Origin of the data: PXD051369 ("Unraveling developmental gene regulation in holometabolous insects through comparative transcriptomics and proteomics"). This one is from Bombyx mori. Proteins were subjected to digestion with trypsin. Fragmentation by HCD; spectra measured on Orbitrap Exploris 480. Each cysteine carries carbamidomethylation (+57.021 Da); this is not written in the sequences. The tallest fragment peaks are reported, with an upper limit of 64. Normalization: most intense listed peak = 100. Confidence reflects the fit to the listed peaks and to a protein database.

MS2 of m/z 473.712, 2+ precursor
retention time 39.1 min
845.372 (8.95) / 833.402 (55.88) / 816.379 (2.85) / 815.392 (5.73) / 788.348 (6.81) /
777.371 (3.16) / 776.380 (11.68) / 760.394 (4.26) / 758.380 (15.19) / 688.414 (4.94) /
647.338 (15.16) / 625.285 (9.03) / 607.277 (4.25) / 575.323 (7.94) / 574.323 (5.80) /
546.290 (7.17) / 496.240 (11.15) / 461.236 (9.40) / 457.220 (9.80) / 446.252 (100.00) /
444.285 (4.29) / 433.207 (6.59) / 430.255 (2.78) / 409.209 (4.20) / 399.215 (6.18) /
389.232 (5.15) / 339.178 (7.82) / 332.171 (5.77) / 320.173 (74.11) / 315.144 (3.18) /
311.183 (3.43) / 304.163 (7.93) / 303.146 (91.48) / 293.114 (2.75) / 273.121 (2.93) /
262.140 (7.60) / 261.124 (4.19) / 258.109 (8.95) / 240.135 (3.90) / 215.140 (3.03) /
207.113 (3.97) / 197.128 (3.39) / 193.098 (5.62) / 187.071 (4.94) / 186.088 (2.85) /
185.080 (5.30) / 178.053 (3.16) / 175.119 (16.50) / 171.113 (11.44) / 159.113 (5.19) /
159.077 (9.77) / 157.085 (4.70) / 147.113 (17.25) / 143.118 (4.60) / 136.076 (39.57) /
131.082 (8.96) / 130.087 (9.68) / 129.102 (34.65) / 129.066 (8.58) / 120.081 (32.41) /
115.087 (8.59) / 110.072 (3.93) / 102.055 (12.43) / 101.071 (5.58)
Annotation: 147.113 is y1 +K; 262.140 is y2 +D; 409.209 is y3 +F; 496.240 is y4 +S; 625.285 is y5 +E; 788.348 is y6 +Y; 845.372 is y7 +G; 159.077 is b2 +TG; 129.102 is y1-H2O; 130.087 is y1-NH3; 607.277 is y5-H2O; 131.082 is a2; 102.055 is Imm-E; 120.081 is Imm-F; 136.076 is Imm-Y
Sequence: TGYESFDK [firm, 99%]
Modified residues: none | Formula: C42H59N9O16 | Intensity explained: 26% | Cleavages seen: 7 of 7 | Measured neutral mass: 945.409 Da | Stretches of unproven order: none